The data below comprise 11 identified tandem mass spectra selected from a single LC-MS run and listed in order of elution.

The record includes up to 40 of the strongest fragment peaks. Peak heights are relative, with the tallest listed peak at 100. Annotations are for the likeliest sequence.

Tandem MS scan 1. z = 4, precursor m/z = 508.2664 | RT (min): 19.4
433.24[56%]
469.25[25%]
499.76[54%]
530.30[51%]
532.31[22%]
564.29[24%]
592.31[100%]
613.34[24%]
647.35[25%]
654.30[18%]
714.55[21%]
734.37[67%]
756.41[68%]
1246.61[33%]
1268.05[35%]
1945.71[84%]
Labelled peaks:
433.24 y4
532.31 y5
647.35 y6
734.37 y7
530.30 b4
499.76 b8^2
592.31 b10^2
Call: HRHVPEIEQGLSDVAQSK (90%)
PTMs: none

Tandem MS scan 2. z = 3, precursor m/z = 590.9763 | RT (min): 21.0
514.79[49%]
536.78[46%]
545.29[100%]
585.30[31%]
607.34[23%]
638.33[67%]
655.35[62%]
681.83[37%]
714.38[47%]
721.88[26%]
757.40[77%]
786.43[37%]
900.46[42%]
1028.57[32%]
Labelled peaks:
545.29 y4
786.43 y6
1028.57 y8
514.79 y8^2
721.88 y12^2
757.40 y13^2
585.30 parent-NH3^3
Call: EKADDAIKNLQC(+57.02)LPR (90%)
PTMs: carbamidomethylation on C12

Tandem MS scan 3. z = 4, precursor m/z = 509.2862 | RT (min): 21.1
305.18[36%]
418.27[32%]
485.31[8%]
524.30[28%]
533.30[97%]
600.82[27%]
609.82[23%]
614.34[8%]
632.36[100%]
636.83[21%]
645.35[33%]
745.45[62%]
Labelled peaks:
305.18 y3
418.27 y4
533.30 y5
632.36 y6
745.45 y7
485.31 b5
524.30 b10^2
609.82 b12^2
645.35 b13^2
614.34 y6-H2O
600.82 b12-H2O^2
636.83 b13-NH3^2
Call: VKGTVFKTDANGALVDISAK (90%)
PTMs: none

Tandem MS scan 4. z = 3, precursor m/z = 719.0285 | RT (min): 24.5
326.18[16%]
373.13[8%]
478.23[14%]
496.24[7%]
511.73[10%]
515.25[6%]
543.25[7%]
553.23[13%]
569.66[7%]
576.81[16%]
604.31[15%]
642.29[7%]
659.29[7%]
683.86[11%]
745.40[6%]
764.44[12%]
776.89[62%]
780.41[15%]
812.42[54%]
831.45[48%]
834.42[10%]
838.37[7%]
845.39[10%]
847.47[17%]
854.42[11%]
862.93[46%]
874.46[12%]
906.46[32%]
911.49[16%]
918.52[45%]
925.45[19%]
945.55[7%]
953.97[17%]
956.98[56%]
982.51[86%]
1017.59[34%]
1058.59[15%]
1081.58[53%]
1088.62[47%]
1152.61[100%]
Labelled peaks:
764.44 y6
911.49 y7
982.51 y8
1081.58 y9
1152.61 y10
576.81 y10^2
683.86 y12^2
776.89 y14^2
812.42 y15^2
862.93 y16^2
906.46 y17^2
956.98 y18^2
847.47 y7-CH4SO
918.52 y8-CH4SO
1017.59 y9-CH4SO
1088.62 y10-CH4SO
780.41 y15-CH4SO^2
854.42 y16-NH3^2
874.46 y17-CH4SO^2
326.18 b3-H2O
Call: ELTSTAGEDVAVAM(+15.99)NTFVKR (99%)
PTMs: oxidation on M14

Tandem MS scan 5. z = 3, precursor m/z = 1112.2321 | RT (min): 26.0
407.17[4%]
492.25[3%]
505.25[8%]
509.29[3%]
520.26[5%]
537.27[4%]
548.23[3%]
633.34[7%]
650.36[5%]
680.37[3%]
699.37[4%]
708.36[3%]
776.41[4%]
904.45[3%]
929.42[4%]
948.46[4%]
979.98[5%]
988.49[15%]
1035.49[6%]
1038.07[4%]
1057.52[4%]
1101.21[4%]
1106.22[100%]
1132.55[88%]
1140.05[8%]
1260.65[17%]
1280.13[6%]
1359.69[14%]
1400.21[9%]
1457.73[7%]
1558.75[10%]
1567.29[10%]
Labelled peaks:
776.41 y8
948.46 y10
1035.49 y11
1132.55 y12
1260.65 y13
1359.69 y14
680.37 y14^2
904.45 y18^2
537.27 b5
650.36 b6
988.49 b18^2
1280.13 b24^2
1457.73 y15-NH3
407.17 b4-NH3
520.26 b5-NH3
633.34 b6-NH3
979.98 b18-NH3^2
1106.22 parent-H2O^3
Call: QASHLLKYDSTLGIFDADVKPSGDSALSVDGK (90%)
PTMs: none

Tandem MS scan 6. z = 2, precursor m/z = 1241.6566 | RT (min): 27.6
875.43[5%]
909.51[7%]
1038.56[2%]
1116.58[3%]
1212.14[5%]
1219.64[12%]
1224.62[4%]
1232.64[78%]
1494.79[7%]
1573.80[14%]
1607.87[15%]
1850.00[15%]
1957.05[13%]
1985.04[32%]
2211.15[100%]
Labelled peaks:
909.51 y8
1038.56 y9
1494.79 y13
1607.87 y14
1850.00 y16
875.43 b7
1116.58 b9
1573.80 b13
1985.04 b17
2211.15 b19
1957.05 a17
1232.64 parent-H2O^2
Call: NAQYRLELQQSLEQVALPEPR (90%)
PTMs: none

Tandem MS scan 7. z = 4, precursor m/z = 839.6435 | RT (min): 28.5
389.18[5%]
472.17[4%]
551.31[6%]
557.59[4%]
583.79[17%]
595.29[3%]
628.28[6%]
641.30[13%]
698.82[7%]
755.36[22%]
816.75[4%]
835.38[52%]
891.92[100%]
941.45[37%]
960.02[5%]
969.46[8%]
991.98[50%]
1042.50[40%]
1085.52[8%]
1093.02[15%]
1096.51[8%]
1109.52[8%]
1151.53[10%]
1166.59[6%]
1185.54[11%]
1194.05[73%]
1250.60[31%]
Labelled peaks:
551.31 y4
1166.59 y9
583.79 y9^2
641.30 y10^2
698.82 y11^2
755.36 y12^2
835.38 y13^2
891.92 y14^2
941.45 y15^2
991.98 y16^2
1042.50 y17^2
1093.02 y18^2
1194.05 y20^2
1250.60 y21^2
969.46 b10
1185.54 y20-NH3^2
Call: GGNPDSNTLISDTTTVIC(+57.02)LDDYHSLDRYGR (90%)
PTMs: carbamidomethylation on C18

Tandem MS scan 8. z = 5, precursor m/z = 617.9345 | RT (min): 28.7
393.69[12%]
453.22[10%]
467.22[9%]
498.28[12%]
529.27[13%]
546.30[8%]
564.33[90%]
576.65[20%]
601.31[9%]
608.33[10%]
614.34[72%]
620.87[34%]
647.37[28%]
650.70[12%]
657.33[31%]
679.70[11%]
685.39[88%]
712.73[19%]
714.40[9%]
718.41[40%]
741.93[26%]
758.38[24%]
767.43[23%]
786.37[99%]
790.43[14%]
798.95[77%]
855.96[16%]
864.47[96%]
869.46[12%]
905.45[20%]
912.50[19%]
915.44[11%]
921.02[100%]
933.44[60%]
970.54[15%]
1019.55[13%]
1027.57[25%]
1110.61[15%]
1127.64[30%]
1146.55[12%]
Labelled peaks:
1127.64 y10
564.33 y10^2
620.87 y11^2
741.93 y13^2
798.95 y14^2
864.47 y15^2
576.65 y15^3
921.02 y16^2
614.34 y16^3
970.54 y17^2
647.37 y17^3
1027.57 y18^2
685.39 y18^3
718.41 y19^3
767.43 y20^3
529.27 b5
657.33 b6
786.37 b7
393.69 b7^2
933.44 b8
467.22 b8^2
1146.55 b10
1110.61 y10-NH3
790.43 y14-NH3^2
855.96 y15-NH3^2
912.50 y16-NH3^2
915.44 b8-H2O
758.38 a7
905.45 a8
Call: LRDGSQEFVNVLMNNKIPMALVSTRPR (90%)
PTMs: none

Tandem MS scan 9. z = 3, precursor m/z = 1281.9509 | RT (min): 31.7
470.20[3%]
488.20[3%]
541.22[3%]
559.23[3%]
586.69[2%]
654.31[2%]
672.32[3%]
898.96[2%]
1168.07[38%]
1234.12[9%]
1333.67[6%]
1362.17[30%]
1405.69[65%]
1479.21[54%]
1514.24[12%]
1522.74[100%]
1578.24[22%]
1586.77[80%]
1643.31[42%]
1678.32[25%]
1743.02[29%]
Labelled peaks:
1168.07 y20^2
1333.67 y23^2
1362.17 y24^2
1405.69 y25^2
1479.21 y26^2
1522.74 y27^2
1586.77 y28^2
1643.31 y29^2
488.20 b5
559.23 b6
672.32 b7
1514.24 y27-NH3^2
1578.24 y28-NH3^2
541.22 b6-H2O
654.31 b7-H2O
Call: SAAEEALQSFSGVTMPNAEQPFRLNWASFSTGEKR (90%)
PTMs: none

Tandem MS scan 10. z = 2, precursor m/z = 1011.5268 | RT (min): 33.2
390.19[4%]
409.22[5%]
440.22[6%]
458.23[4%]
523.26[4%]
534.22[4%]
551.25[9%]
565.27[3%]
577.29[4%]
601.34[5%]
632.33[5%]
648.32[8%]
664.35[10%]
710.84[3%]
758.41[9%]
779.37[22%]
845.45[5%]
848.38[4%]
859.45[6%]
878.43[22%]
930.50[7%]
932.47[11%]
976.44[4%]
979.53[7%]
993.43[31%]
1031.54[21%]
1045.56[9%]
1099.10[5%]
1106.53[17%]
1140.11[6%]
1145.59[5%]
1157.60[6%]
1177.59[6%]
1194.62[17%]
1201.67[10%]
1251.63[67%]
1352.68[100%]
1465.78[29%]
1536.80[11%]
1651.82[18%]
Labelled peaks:
632.33 y6
859.45 y8
930.50 y9
1031.54 y10
1194.62 y11
1251.63 y12
1352.68 y13
1465.78 y14
1536.80 y15
1651.82 y16
1177.59 y11-NH3
1145.59 b12-H2O
Call: VSLADALTGYTANIATLDGR (99%)
PTMs: none

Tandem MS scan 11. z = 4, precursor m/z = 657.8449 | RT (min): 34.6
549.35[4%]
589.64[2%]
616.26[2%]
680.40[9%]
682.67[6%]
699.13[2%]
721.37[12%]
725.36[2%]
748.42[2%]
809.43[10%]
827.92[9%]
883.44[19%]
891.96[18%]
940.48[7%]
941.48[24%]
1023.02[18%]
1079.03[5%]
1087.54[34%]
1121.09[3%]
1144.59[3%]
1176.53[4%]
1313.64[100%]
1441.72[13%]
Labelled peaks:
549.35 y4
680.40 y5
809.43 y6
940.48 y7
1087.54 y8
1313.64 y10
1441.72 y11
721.37 y11^2
827.92 y13^2
891.96 y14^2
941.48 y15^2
1023.02 y16^2
725.36 y17^3
883.44 y14-NH3^2
1079.03 y17-NH3^2
Call: DILLEYVQNVKPEFMEMFVKR (99%)
PTMs: none

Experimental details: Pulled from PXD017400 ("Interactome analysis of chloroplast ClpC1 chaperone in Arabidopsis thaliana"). The analysed material came from Arabidopsis thaliana. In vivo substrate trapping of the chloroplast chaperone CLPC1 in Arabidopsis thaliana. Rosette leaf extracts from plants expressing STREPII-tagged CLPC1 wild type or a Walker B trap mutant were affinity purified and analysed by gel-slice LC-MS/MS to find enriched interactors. Recorded for this sample: material: rosette leaf, StrepTactin affinity eluate. Peptides were produced with trypsin as the protease. These spectra were measured on Q Exactive.